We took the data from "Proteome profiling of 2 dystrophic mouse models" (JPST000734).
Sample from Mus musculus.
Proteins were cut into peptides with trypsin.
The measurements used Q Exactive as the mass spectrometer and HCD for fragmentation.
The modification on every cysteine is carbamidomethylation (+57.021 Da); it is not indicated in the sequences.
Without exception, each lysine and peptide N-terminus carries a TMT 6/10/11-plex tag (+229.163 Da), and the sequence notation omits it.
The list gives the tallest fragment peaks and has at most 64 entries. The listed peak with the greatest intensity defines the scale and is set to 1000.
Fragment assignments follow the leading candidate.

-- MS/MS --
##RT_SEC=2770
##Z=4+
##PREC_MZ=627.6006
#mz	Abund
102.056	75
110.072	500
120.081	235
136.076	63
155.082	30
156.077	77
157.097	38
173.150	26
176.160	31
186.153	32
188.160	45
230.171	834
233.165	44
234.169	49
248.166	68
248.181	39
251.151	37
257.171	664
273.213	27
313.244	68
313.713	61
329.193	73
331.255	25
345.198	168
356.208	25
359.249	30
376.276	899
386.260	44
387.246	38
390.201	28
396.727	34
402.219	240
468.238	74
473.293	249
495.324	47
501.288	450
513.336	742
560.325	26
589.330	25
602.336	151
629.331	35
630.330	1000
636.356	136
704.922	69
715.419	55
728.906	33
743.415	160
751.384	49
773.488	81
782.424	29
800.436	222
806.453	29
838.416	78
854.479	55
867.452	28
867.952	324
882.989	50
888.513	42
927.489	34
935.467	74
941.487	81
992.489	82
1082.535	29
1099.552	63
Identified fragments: {"y1": 376.276, "y2": 513.336, "y2^2+": 257.171, "y3^2+": 313.713, "y4": 773.488, "y4^2+": 387.246, "y5": 888.513, "y7^2+": 704.922, "y10^2+": 854.479, "y11^2+": 882.989, "b1": 345.198, "b2": 402.219, "b3": 501.288, "b4": 630.330, "b5": 743.415, "b6": 800.436, "b9": 1099.552, "b10^2+": 728.906, "b12^2+": 867.952, "b13^2+": 941.487, "y1-NH3": 359.249, "y2-H2O": 495.324, "b6-H2O": 782.424, "a3": 473.293, "a4": 602.336, "a5": 715.419, "GP internal": 155.082, "GV internal": 157.097, "LH internal": 251.151, "SDK internal": 560.325, "DKY internal": 636.356, "DKYD internal": 751.384, "PSDKYD internal": 935.467, "imm. E": 102.056, "imm. H": 110.072, "imm. F": 120.081, "imm. Y": 136.076, "intact tag": 230.171}
Suggested sequence: DGVELGPSDKYDFLHK, probability 99%
Modified residues: only the fixed ones | Chemical formula: C106[13C]12H182N23[15N]3O33 | Theoretical neutral mass: 2506.3676 Da | Matched intensity: 88% | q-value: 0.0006 | Residues the ladder does not order: P7-D9